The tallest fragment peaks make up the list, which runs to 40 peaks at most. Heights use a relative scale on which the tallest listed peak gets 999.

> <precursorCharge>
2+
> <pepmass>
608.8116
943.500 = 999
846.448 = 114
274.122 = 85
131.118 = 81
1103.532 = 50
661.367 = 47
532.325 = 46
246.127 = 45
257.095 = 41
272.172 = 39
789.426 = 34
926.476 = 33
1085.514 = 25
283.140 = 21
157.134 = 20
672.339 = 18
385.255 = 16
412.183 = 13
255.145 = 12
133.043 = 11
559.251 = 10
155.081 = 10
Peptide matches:
1. IC[+57.0215]PGQEFLPR, 99%
Calculated mass: 1215.6070 Da | Backbone bonds with an ion: 8 of 9 | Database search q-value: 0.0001 | Species: Trichoplusia ni | Residues the ladder does not order: P9-R10
Fragment ions:
943.500: y8
846.448: y7
274.122: b2
1103.532: y9
661.367: y5
532.325: y4
246.127: a2
272.172: y2
789.426: y6
926.476: y8-NH3
1085.514: y9-H2O
283.140: internal PGQ
672.339: internal PGQEFL
385.255: y3
412.183: internal PGQE
255.145: y2-NH3
133.043: imm(C(cam))
559.251: internal PGQEF
155.081: internal PG

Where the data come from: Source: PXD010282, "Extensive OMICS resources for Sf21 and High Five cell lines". The study's record names Spodoptera frugiperda and Trichoplusia ni. Recorded for this sample: strain: High Five; material: cells; extract: tryptic peptides, high pH reversed-phase prefractionated; method: MaxQuant Andromeda peak list, HCD FTMS. Digestion of the proteins employed trypsin. Note that fragments of known charge are reported as if singly charged.